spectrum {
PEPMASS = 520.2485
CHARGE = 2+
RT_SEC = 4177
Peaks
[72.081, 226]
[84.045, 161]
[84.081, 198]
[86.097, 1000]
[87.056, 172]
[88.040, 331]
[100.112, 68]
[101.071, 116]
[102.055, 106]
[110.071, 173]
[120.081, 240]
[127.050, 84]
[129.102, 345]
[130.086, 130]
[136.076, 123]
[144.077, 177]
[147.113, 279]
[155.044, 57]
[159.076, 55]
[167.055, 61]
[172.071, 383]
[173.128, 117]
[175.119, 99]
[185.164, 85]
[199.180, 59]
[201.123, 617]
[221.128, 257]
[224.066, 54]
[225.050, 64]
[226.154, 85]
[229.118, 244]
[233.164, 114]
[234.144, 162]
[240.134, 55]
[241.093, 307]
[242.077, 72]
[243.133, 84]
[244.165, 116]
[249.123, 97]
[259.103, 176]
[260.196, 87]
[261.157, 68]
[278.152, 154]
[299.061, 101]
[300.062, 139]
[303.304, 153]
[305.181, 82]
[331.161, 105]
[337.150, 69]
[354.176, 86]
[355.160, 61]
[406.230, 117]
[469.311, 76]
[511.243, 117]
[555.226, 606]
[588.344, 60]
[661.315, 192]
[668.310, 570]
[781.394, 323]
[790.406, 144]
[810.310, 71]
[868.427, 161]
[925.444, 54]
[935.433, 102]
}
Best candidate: NGSLIC[+45.9877]TASK - 99%
Elemental formula: C41H74N12O15S2 | Precursor error: -1.3 ppm | Share of listed intensity explained: 58% | Bond coverage: 9 of 9 | From protein: Coronin-1C (Coro1c, Q9WUM4) | Protein positions: 185-194 | Protein's organism: Mus musculus | Precursor neutral mass: 1038.482 Da | Residues whose order the peaks leave open: none
Annotation: 147.113 [y1]; 234.144 [y2]; 305.181 [y3]; 406.230 [y4]; 555.226 [y5]; 668.310 [y6]; 781.394 [y7]; 868.427 [y8]; 925.444 [y9]; 172.071 [b2]; 259.103 [b3]; 129.102 [y1-H2O]; 130.086 [y1-NH3]; 155.044 [b2-NH3]; 241.093 [b3-H2O]; 242.077 [b3-NH3]; 354.176 [b4-H2O]; 355.160 [b4-NH3]; 87.056 [a1]; 144.077 [a2]; 511.243 [prec-H2O++]; 159.076 [internal AS]; 173.128 [internal SL-CO]; 201.123 [internal SL]; 84.081 [Imm-K-NH3]; 86.097 [Imm-L/I]

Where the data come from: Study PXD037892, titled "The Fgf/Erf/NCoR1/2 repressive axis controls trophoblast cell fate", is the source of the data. Organism: Mus musculus. The sample: strain: TSGFP trophoblast stem cell line; material: trophoblast stem cells; genotype: Tbl1x-3xFlag overexpression; treatment: PD0325901; dose: 3 µM; extract: anti-FLAG co-immunoprecipitation of nuclear extract, on-bead digest; method: Q Exactive HF. The proteins were cleaved with trypsin. Dissociation method: HCD.